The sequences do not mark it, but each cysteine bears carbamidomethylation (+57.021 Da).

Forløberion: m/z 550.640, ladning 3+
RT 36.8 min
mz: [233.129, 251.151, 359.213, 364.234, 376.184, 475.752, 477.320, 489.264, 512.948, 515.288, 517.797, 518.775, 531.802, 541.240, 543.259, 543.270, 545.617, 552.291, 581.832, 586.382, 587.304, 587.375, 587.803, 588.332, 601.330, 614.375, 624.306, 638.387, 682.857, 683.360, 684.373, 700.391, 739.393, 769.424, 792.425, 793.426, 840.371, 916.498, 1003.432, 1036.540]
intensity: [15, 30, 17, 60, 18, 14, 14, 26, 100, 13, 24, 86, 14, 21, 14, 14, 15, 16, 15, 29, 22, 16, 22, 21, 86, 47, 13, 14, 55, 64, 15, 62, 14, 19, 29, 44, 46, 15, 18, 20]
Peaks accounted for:
  376.184 y(3) +NDK
  489.264 y(4) +I
  588.332 y(5) +V
  792.425 y(7) +GF
  1036.540 y(9) +PF
  518.775 y(9)^2
  587.304 y(10)^2 +H
  700.391 y(12)^2 +LI
  512.948 y(13)^3 +H
  251.151 b(2) +LH
  364.234 b(3) +L
  477.320 b(4) +I
  614.375 b(5) +H
  531.802 b(9)^2
  586.382 a(5)
  587.803 y(10)^2 M+1
ID: LHLIHPFGFVINDK (0.99)
Mods: none
Molecular formula: C80H120N20O18
Monoisotopic mass: 1648.9089 Da
Intensity explained: 50%
Cleavages seen: 9 of 13

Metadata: Sample: Flavobacterium sp. F52. Sample details: strain: DSM2064 (UW101); material: whole cells; medium: minimal A medium with xyloglucan. The protein sample was treated with trypsin for digestion. Spectra from Orbitrap Fusion.